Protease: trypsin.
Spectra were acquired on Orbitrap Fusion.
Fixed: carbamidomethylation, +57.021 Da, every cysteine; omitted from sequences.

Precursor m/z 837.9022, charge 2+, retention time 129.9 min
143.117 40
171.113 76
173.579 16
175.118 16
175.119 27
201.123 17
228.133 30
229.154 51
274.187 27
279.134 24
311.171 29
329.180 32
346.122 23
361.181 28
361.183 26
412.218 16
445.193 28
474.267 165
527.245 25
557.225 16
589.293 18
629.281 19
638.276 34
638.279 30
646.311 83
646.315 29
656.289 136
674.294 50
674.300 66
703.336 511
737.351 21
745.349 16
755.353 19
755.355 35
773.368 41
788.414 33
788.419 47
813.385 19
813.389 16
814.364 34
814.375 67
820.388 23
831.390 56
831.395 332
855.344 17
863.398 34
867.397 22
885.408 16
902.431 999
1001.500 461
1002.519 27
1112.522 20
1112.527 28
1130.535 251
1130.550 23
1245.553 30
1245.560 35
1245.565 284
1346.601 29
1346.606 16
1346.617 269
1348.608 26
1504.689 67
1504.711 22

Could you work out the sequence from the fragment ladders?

The precursor m/z of 837.9022 at charge 2+ translates to a neutral mass of 1673.790 Da.

y series read C-terminus first; origin at water plus a proton (19.018):
y1 175.119: +156.101 = R
y ion 361.183: +186.064 = possibly W, or A + D, or E + G
y ion 474.267: +113.084 = L/I
y ion 589.293: +115.026 = D
y ion 646.315: +57.022 = G
y ion 703.336: +57.021 = G
y ion 831.395: +128.059 = Q
y ion 902.431: +71.036 = A
y ion 1001.500: +99.069 = V
y ion 1130.550: +129.050 = E
y ion 1245.565: +115.015 = D
y ion 1346.617: +101.052 = T
y ion 1504.689: +158.072 = possibly A + S, or G + T
End of the y ladder to MH+: 170.11 = possibly A + V, or G + L/I

Reading the b ions from the N-terminus, with a proton (1.007) as the start:
b2 171.113: +170.106 = possibly A + V, or G + L/I
b3 228.133: +57.020 = G
b4 329.180: +101.047 = T
b ion 674.300: +345.120 = an unresolved gap
b ion 773.368: +99.068 = V

Sequence with mass gaps: [170.106]GTTDEVAQGGDL[186.064]R. Leu and Ile weigh the same, so both are written L.

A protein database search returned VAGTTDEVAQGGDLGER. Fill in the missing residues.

VA accounts for the 170.106 gap (calc. 170.106).
GE accounts for the 186.064 gap (calc. 186.064).
Calculated mass 1673.786 Da; observed 1673.790 Da.

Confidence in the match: 0.99
Labelled peaks:
902.431  y9
703.336  y7
1001.500  y10
831.395  y8
1245.565  y12
1346.617  y13
474.267  y4
656.289  b7-H2O
171.113  b2
1504.689  y15
674.300  b7
773.368  b8
143.117  a2
755.355  b8-H2O
814.364  y8-NH3
329.180  b4
228.133  b3
646.315  y6
311.171  b4-H2O
1112.527  y11-H2O
445.193  int TDEV
175.119  y1
361.183  y3
527.245  b6-H2O
1130.550  y11
346.122  int TDE
813.385  y8-H2O
589.293  y5
885.408  y9-NH3
412.218  b5-H2O